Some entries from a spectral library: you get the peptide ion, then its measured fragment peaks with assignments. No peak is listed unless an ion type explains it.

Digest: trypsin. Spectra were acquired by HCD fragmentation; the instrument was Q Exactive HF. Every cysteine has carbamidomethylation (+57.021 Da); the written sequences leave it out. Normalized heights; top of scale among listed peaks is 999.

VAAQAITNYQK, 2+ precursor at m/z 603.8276
101.071   157 <immonium Q>
129.103   338 <y1-18>
130.086   66 <y1-17>
136.075   131 <immonium Y>
143.118   594 <a2>
147.112   310 <y1>
171.113   953 <b2>
200.103   436 <int(AQ)>
242.150   238 <b3>
258.144   121 <y2-17>
271.140   281 <int(AAQ)>
275.170   115 <y2>
342.175   208 <int(AAQA)>
370.208   150 <b4>
438.234   145 <y3>
441.245   135 <b5>
474.247   137 <y8-18^2>
552.274   204 <y4>
653.326   656 <y5>
766.408   639 <y6>
837.445   999 <y7>
948.478   228 <y8-17>
965.503   230 <y8>
1019.522   58 <y9-17>
1036.540   357 <y9>
1107.580   120 <y10>
Certainty: 0.99

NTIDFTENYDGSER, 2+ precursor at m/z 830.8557
120.081   120 <immonium F>
175.119   175 <y1>
188.103   428 <a2>
198.087   348 <b2-18>
216.098   999 <b2>
301.188   117 <a3>
311.172   409 <b3-18>
312.156   80 <b3-17>
329.182   124 <b3>
426.195   92 <b4-18>
444.208   158 <b4>
448.215   422 <y4>
563.240   119 <y5>
840.352   296 <y7>
969.399   357 <y8>
1070.434   834 <y9>
1217.521   358 <y10>
1332.531   966 <y11>
1445.645   128 <y12>
Certainty: 0.99

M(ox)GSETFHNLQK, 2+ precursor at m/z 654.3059
102.056   188 <immonium E>
129.102   999 <y1-18>
130.087   281 <y1-17>
147.113   837 <y1>
177.069   138 <a2>
205.064   998 <b2>
258.147   296 <y2-17>
275.173   161 <y2>
292.096   220 <b3>
502.302   306 <y4>
622.308   912 <p-64^2>
639.357   327 <y5>
645.797   307 <p-17^2>
786.426   204 <y6>
887.470   603 <y7>
1033.433   207 <b9>
Certainty: 0.99